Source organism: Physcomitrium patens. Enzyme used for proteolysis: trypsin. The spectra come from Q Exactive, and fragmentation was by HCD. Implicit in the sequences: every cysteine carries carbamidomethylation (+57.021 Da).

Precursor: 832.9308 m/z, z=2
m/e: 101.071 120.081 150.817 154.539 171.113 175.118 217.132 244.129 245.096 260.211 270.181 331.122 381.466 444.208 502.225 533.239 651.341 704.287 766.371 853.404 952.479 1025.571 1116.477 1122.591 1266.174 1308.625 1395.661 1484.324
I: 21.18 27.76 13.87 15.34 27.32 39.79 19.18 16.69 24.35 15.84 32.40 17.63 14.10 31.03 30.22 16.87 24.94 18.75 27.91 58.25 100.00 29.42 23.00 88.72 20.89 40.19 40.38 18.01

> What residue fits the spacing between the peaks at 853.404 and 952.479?
Peak-to-peak difference 99.075; matches valine (V), residue mass 99.068.

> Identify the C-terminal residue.
Arginine [R].

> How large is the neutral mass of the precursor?
1663.847 Da, found by subtracting 1.00728 from the m/z and multiplying the difference by 2.

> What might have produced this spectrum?
LGVSGEGIVSDSFIER, almost certain, 99%

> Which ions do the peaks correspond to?
120.081 imm. F | 171.113 b2 | 175.118 y1 | 244.129 int. GVS | 270.181 b3 | 331.122 int. SGEG | 651.341 y5 | 766.371 y6 | 853.404 y7 | 952.479 y8 | 1122.591 y10 | 1308.625 y12 | 1395.661 y13

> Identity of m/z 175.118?
m/z 175.118 is identified as y1, representing the last residue (R), charge 1+.

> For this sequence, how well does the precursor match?
Compared with the calculated m/z (832.9281), the error amounts to +3.2 ppm.

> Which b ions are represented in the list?
b2 and b3.

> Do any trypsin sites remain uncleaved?
The peptide contains none.